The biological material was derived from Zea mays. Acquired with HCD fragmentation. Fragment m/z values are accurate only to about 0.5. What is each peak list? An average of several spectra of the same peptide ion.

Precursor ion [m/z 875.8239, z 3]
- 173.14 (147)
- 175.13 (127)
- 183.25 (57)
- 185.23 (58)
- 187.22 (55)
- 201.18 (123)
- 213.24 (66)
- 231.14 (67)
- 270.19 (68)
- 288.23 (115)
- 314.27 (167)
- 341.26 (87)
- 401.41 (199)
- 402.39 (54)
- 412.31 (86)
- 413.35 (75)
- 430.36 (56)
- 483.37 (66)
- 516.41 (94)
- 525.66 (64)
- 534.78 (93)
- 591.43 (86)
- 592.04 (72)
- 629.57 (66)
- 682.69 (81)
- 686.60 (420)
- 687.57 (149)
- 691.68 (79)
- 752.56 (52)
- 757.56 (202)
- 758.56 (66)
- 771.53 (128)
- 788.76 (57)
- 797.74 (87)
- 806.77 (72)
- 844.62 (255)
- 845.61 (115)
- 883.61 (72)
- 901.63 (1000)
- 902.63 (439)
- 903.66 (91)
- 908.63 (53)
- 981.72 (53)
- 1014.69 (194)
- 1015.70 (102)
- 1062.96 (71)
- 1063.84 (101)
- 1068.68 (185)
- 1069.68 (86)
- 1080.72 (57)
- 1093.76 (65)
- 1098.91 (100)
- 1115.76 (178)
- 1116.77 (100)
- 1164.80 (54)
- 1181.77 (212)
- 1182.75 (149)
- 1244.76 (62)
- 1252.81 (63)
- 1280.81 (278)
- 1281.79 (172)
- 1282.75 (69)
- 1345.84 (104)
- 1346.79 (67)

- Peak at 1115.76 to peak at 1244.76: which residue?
  The spacing comes out at 129.00. That corresponds to glutamate (E), residue mass 129.04.

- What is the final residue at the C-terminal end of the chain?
  The residue is arginine (R).

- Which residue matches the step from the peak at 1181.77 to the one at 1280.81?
  Gap of 99.04 observed, consistent with residue mass 99.07 for valine (V).

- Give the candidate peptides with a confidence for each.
  SLSAAAGGRPTVLVTETLGSAGLDLLR, probability 0.99

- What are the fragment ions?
  173.14 = a2, 175.13 = y1, 183.25 = b2-H2O, 201.18 = b2, 288.23 = b3 or y2, 341.26 = b4-H2O, 401.41 = y3, 402.39 = y3 isotope, 412.31 = b5-H2O, 430.36 = b5, 483.37 = b6-H2O, 516.41 = y4, 534.78 = b12^2+, 591.43 = b13^2+, 629.57 = y5, 682.69 = b15-H2O^2+, 686.60 = y6, 687.57 = y6 isotope, 691.68 = b15^2+, 757.56 = y7, 758.56 = y7 isotope, 771.53 = b9, 797.74 = b17-H2O^2+, 806.77 = b17^2+, 844.62 = y8, 845.61 = y8 isotope, 883.61 = y9-H2O, 901.63 = y9, 902.63 = y9 isotope, 1014.69 = y10, 1015.70 = y10 isotope, 1068.68 = b12, 1069.68 = b12 isotope, 1098.91 = y22^2+, 1115.76 = y11, 1116.77 = y11 isotope, 1164.80 = b13-NH3, 1181.77 = b13, 1182.75 = b13 isotope, 1244.76 = y12, 1280.81 = b14, 1281.79 = b14 isotope, 1345.84 = y13, 1346.79 = y13 isotope

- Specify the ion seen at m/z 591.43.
  Identity of m/z 591.43: b13^2+ - the first 13 residues (SLSAAAGGRPTVL), charge 2+.